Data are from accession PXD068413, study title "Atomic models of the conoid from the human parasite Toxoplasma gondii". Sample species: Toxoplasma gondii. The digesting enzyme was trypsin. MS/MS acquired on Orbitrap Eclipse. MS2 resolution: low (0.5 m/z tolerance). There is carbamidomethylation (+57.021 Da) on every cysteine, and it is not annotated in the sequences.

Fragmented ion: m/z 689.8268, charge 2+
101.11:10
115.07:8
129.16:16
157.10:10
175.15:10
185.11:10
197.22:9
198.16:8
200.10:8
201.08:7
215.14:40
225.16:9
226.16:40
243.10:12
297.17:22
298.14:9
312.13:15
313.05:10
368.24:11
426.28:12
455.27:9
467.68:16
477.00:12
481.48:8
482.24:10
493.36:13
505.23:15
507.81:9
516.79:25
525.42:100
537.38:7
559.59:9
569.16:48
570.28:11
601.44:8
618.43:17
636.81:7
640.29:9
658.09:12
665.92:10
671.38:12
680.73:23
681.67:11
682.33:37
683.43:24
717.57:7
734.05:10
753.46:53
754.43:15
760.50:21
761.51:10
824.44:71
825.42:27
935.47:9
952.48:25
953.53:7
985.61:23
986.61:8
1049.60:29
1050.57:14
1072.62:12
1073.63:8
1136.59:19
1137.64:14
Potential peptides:
1. EISPQAALSM(+15.99)CR: 99%
Share of listed intensity explained: 52%
Cleavages seen: 8 of 11
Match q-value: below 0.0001
Neutral mass: 1377.639 Da
Residues whose order the peaks leave open: E1-I2, L8-S9, M10-C11
Labelled peaks:
101.11:10 ?
115.07:8 ?
129.16:16 ?
157.10:10 ?
175.15:10 y1
185.11:10 ?
197.22:9 ?
198.16:8 ?
200.10:8 ?
201.08:7 ?
215.14:40 a2
225.16:9 b2-H2O
226.16:40 ?
243.10:12 b2
297.17:22 ?
298.14:9 ?
312.13:15 b3-H2O
313.05:10 ?
368.24:11 ?
426.28:12 ?
455.27:9 ?
467.68:16 ?
477.00:12 y8++
481.48:8 ?
482.24:10 y3
493.36:13 ?
505.23:15 ?
507.81:9 ?
516.79:25 ?
525.42:100 y9++
537.38:7 b5-H2O
559.59:9 ?
569.16:48 y4 or y10++
570.28:11 ?
601.44:8 ?
618.43:17 ?
636.81:7 ?
640.29:9 ?
658.09:12 ?
665.92:10 ?
671.38:12 ?
680.73:23 ?
681.67:11 ?
682.33:37 y5
683.43:24 ?
717.57:7 ?
734.05:10 ?
753.46:53 y6
754.43:15 y6 isotope
760.50:21 ?
761.51:10 ?
824.44:71 y7
825.42:27 y7 isotope
935.47:9 y8-NH3
952.48:25 y8
953.53:7 y8 isotope
985.61:23 ?
986.61:8 ?
1049.60:29 y9
1050.57:14 y9 isotope
1072.62:12 ?
1073.63:8 ?
1136.59:19 y10
1137.64:14 y10 isotope